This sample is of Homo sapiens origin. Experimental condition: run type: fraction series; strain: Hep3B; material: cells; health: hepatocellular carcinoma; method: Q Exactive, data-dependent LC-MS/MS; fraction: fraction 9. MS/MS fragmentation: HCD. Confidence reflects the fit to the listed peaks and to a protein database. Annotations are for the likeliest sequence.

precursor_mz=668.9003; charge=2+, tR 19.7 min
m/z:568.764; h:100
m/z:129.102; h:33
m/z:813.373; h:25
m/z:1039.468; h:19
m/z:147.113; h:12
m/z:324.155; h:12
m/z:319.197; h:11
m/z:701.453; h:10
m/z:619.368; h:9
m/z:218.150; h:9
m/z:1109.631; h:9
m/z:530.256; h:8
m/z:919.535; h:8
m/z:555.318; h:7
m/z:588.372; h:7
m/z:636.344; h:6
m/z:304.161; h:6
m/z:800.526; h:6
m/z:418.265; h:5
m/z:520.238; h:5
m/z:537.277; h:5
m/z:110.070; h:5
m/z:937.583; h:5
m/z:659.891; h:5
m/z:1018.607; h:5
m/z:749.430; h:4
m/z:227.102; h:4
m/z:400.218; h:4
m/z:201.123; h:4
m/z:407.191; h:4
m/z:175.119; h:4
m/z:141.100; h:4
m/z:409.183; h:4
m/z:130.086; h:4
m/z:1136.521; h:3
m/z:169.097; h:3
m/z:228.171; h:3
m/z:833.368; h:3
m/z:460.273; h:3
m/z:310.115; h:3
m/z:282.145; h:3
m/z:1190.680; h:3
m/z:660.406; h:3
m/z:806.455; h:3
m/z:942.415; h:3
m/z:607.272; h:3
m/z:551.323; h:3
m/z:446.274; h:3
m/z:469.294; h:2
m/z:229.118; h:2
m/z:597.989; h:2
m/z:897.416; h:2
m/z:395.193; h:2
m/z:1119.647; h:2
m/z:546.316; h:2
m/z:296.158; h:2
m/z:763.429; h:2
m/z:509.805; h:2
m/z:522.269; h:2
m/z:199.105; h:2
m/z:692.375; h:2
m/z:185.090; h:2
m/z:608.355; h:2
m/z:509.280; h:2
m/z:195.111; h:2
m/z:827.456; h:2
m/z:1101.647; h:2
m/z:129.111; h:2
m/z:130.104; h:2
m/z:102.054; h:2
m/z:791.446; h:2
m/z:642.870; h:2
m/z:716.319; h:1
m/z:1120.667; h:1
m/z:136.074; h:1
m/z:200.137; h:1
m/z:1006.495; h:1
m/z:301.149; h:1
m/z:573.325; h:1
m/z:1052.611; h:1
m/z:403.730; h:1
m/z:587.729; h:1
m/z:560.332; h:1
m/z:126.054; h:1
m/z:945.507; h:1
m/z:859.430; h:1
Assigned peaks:
y(1)-H2O 129.102
y(1) 147.113
y(3) 319.197
y(7) 701.453
y(12)^2+ 619.368
y(2) 218.150
y(11) 1109.631
b(9) 919.535
y(11)^2+ 555.318
y(6) 588.372
b(6) 636.344
y(8) 800.526
y(4) 418.265
b(5) 537.277
H immonium 110.070
y(9) 937.583
prec-H2O^2+ 659.891
b(10) 1018.607
b(7) 749.430
b(4) 400.218
y(2)-NH3 201.123
int. GDHV 409.183
y(1)-NH3 130.086
b(2) 228.171
b(9)^2+ 460.273
int. GDH 310.115
b(12) 1190.680
b(8) 806.455
b(11)-H2O^2+ 551.323
y(9)^2+ 469.294
b(11) 1119.647
y(11)-H2O^2+ 546.316
b(10)^2+ 509.805
a(6) 608.355
a(5) 509.280
b(11)-H2O 1101.647
y(1)-H2O 13C 130.104
int. KGD 301.149
y(10) 1052.611
b(8)^2+ 403.730
b(11)^2+ 560.332
Best match: VKGDHVIGIVTAK
How sure: almost certain, 99%
PTMs: none; Chemical formula: C60H105N17O17; Error: -1.0 ppm; Matched intensity: 45%; Neutral mass: 1335.786 Da; Order not shown by the fragments: none